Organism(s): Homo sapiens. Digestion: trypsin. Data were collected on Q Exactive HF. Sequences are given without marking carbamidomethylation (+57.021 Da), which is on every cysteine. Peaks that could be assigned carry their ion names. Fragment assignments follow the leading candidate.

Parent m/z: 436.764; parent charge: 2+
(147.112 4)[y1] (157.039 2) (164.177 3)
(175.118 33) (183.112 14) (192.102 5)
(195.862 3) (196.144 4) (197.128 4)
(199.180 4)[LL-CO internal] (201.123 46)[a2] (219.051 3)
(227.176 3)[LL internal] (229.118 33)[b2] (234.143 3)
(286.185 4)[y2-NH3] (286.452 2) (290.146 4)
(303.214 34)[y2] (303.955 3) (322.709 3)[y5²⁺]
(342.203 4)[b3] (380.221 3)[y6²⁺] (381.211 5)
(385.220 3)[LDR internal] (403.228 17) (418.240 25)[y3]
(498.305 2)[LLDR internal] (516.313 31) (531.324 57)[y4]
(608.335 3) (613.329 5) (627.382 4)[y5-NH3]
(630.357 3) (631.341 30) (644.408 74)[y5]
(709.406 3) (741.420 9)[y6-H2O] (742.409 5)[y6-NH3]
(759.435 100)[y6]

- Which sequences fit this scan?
  IDLLDRK
Probability correct: 99%
Lower-ranked matches: none found

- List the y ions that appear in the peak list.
  y1, y2, y3, y4, y5 and y6.